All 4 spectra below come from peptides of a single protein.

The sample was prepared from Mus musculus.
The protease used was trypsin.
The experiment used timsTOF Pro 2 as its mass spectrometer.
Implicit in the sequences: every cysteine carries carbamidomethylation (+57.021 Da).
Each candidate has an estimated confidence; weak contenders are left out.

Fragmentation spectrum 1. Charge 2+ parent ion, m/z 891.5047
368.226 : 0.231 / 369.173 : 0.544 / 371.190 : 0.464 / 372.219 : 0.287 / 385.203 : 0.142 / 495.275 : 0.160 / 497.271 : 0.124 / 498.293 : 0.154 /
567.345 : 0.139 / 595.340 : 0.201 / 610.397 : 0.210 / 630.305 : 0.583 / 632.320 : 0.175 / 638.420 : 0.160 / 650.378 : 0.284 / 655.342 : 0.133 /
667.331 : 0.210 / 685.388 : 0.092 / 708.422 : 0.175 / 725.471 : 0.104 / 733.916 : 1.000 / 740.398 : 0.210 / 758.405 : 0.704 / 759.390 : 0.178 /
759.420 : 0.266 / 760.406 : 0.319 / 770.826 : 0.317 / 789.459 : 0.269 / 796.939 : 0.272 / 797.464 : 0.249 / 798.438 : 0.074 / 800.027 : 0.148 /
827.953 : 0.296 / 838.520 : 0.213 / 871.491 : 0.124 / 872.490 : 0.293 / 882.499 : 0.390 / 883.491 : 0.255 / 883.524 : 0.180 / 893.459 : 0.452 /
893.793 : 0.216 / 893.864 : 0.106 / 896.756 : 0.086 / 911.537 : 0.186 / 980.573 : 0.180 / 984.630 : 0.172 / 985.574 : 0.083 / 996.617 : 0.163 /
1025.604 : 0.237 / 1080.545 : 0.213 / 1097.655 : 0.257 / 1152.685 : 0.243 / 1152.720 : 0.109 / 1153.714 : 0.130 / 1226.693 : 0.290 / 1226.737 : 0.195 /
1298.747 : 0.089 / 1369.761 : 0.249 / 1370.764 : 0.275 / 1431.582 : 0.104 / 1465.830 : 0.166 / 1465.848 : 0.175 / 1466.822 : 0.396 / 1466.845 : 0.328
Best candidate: TSKPAAEILIKPQEEK (99%)
Ions assigned:
y5: 630.305
b7-H2O: 667.331
y6-H2O: 740.398
y6: 758.405
y14 2+: 797.464
b8: 798.438
y7: 871.491
precursor-H2O 2+: 882.499
y9: 1097.655
b11: 1152.685
y10: 1226.693
y13: 1465.830

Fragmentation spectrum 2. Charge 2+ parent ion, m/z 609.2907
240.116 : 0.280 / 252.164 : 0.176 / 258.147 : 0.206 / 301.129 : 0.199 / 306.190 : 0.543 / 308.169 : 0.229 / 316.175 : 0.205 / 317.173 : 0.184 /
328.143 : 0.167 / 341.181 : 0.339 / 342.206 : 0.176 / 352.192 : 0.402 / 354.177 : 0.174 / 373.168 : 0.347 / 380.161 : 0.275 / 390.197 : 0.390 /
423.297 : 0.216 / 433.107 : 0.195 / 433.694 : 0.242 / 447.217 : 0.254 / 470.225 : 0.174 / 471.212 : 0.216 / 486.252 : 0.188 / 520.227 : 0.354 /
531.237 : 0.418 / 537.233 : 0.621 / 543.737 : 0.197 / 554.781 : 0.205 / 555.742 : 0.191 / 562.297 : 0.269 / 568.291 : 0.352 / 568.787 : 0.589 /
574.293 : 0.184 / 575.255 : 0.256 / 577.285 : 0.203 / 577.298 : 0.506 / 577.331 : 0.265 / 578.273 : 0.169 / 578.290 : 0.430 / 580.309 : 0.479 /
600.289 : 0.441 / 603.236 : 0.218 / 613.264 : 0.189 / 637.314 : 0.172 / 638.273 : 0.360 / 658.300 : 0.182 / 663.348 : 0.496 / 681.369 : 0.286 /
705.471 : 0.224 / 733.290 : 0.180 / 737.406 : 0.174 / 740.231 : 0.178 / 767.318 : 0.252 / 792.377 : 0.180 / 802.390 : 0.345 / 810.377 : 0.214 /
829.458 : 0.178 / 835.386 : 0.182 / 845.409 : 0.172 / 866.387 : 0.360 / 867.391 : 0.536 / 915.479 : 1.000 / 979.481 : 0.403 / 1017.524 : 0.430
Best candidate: HTLVETM[+15.9949]NEK (99%)
Ions assigned:
y2-H2O: 258.147
b6 2+: 341.181
b3: 352.192
y3-NH3: 373.168
y3: 390.197
y7 2+: 433.694
y4: 537.233
b5-H2O: 562.297
precursor-CH4SO 2+: 577.298
b5: 580.309
precursor-H2O 2+: 600.289
y5: 638.273
b6-H2O: 663.348
b6: 681.369
y6: 767.318
y7-CH4SO: 802.390
b7-H2O: 810.377
y7: 866.387
y8-CH4SO: 915.479
y8: 979.481

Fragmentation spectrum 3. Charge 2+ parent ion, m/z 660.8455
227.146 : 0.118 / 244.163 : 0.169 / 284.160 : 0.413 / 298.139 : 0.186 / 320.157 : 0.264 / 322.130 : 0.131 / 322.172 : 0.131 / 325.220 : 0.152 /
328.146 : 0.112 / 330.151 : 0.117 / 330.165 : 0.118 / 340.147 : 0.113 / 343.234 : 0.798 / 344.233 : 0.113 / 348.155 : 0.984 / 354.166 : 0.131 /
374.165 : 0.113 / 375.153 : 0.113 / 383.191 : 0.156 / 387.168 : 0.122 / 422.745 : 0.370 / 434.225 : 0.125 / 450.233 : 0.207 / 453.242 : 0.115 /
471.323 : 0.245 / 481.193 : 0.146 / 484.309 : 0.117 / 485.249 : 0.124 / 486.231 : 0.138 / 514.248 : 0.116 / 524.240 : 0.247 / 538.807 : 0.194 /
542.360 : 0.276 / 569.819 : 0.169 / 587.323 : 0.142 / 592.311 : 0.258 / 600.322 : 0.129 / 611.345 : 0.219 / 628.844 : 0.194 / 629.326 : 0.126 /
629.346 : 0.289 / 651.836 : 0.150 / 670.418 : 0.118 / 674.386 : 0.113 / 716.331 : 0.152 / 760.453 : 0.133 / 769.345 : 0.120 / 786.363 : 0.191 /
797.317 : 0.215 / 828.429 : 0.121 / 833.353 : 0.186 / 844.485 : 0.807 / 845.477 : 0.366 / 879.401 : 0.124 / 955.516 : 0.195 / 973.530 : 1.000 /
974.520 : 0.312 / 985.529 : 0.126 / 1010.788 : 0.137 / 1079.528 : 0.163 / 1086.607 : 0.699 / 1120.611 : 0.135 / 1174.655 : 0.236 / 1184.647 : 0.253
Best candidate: M[+15.9949]SLESSQAKPVK (99%)
Ions assigned:
b3-CH4SO: 284.160
a3: 320.157
y3-H2O: 325.220
b3-H2O: 330.151
internal SLE: 330.165
y3: 343.234
b3: 348.155
internal SSQA: 374.165
y8 2+: 422.745
y4: 471.323
y5: 542.360
y11 2+: 587.323
precursor-CH4SO 2+: 628.844
precursor-CH4SO 2+ iso1: 629.346
precursor-H2O 2+: 651.836
y6: 670.418
y8: 844.485
y9-H2O: 955.516
y9: 973.530
y10: 1086.607

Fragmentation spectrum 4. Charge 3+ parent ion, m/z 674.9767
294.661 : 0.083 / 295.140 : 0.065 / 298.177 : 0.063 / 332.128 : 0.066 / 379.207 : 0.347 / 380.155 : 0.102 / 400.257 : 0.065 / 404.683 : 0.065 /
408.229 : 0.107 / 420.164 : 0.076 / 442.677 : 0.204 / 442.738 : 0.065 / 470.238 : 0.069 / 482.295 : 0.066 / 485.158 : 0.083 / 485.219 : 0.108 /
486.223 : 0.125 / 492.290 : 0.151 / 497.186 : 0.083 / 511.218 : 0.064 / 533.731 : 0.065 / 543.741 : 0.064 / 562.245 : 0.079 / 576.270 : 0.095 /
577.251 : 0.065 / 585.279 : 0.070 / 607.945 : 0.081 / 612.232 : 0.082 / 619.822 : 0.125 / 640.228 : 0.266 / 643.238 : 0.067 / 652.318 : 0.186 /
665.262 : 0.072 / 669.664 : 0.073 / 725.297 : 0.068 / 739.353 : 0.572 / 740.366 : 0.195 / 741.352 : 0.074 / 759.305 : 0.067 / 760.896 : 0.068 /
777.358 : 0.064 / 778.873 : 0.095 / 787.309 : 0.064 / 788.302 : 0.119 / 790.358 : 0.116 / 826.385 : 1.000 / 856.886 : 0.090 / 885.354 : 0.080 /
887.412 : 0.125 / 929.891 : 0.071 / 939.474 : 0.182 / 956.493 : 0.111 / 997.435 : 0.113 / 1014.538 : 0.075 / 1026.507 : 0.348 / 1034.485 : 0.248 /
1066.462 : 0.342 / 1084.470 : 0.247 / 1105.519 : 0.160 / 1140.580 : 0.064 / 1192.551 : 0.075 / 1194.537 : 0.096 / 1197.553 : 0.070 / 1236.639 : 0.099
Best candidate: SGDDGAHFPLSLSSCLFGR (99%)
Ions assigned:
internal PLS: 298.177
y3: 379.207
b9 2+: 442.677
y8 2+: 470.238
b6-H2O: 485.158
y4: 492.290
b11-H2O 2+: 533.731
a7: 612.232
b7: 640.228
y5: 652.318
y6: 739.353
a8: 759.305
y13 2+: 760.896
b8: 787.309
y7: 826.385
b17-H2O 2+: 887.412
y8: 939.474
b10: 997.435
y9: 1026.507
b11-H2O: 1066.462
b11: 1084.470
b12: 1197.553
y11: 1236.639

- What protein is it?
  Proliferation marker protein Ki-67 (Mki67, E9PVX6).